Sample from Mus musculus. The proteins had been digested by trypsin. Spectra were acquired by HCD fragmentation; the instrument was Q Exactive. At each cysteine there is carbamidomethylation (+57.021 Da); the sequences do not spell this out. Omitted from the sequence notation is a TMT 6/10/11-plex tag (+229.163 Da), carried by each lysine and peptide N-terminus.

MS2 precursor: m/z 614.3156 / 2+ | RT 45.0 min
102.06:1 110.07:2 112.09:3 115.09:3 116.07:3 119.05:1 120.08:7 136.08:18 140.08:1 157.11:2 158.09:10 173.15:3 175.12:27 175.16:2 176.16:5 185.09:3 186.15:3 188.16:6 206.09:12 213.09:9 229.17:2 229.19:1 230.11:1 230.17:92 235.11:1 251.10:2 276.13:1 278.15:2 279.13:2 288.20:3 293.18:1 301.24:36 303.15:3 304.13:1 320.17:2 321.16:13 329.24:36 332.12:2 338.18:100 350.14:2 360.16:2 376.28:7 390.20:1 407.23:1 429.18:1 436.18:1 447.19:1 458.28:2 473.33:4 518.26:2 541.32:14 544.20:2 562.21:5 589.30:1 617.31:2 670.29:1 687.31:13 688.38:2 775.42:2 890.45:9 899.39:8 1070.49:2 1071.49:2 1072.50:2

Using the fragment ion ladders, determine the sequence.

Precursor at m/z 614.3156 and 2+, hence neutral mass 1226.617 Da.

y series (read from the C-terminus; start 19.018, water plus a proton):
y1 175.12: +156.10 = R
y2 338.18: +163.06 = Y
y? 687.31: +349.13 = a mass that would fit W + Y
y? 899.39: +212.08 = a mass that would fit D + P
The last y ion falls 328.23 short of MH+, which corresponds to V with the terminal +229.16

The b series goes from the N-terminus, and its starting value is a proton (1.007):
b1 329.24: +328.23 = V with the terminal +229.16
b3 541.32: +212.08 = a mass that would fit D + P
b4 688.38: +147.06 = F
b5 775.42: +87.04 = S
b6 890.45: +115.03 = D
The whole peptide (MH+ - H2O) lies 319.16 above the last b ion, matching a mass that would fit R + Y

What the steps support is V{212.08}FSDYR; they leave the rest open.

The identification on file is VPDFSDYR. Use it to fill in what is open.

212.08 Da is PD, whose residues add up to 212.080.
Peptide mass: 1226.613 Da (calculated).

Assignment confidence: near certain, 99%
Labelled peaks:
112.09,imm R-NH3
120.08,imm F
136.08,imm Y
157.11,y1-H2O
158.09,y1-NH3
175.12,y1
185.09,int PD-CO
213.09,int PD
230.17,intact tag
235.11,int FS
301.24,a1
320.17,y2-H2O
321.16,y2-NH3
329.24,b1
332.12,int DFS-H2O
338.18,y2
350.14,int DFS
360.16,int PDF
436.18,y3-NH3
447.19,int PDFS
541.32,b3
562.21,int PDFSD
670.29,y5-NH3
687.31,y5
688.38,b4
775.42,b5
890.45,b6
899.39,y7